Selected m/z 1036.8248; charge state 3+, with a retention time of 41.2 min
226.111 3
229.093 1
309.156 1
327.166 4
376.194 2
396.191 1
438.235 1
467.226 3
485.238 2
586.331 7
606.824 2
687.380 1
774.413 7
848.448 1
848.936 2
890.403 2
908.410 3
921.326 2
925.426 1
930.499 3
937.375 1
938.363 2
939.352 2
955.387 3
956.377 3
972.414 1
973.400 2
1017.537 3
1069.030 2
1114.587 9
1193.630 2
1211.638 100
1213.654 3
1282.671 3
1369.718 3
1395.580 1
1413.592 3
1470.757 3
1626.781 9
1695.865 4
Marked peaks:
| m/z | ion |
|---|---|
| 376.19 | y4 |
| 586.33 | y6 |
| 687.38 | y7 |
| 774.41 | y8 |
| 930.50 | y10 |
| 1017.54 | y11 |
| 1114.59 | y12 |
| 1211.64 | y13 |
| 1282.67 | y14 |
| 1369.72 | y15 |
| 1470.76 | y16 |
| 1695.87 | y18 |
| 1069.03 | y23 2+ |
| 229.09 | b2 |
| 972.41 | b11 |
| 1413.59 | b16 |
| 1193.63 | y13-H2O |
| 955.39 | b11-NH3 |
| 1395.58 | b16-H2O |
| 309.16 | internal TPQ-H2O |
| 327.17 | internal TPQ |
| 438.24 | internal PPSGV |
| 485.24 | internal PQTSA |
First choice: NNANGSTNGAAPAN[+0.9840]GTPQTSAPPSGVSTPIGSGR
Confidence in the match: low, 50%
Also possible: NNANGSTN[+0.9840]GAAPANGTPQTSAPPSGVSTPIGSGR [very low, 15%]; NNAN[+0.9840]GSTNGAAPANGTPQTSAPPSGVSTPIGSGR [very low, 15%]
Too few site-determining ions to place the modification firmly.

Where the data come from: The sample was obtained from Sordaria macrospora. Experimental condition: strain: R19027 (wild type); genotype: wild type; genome: PRJNA391581; material: mycelium; time: 7 days; medium: BMM liquid medium; method: trypsin digestion, pH 8. Protein digestion was performed with trypsin.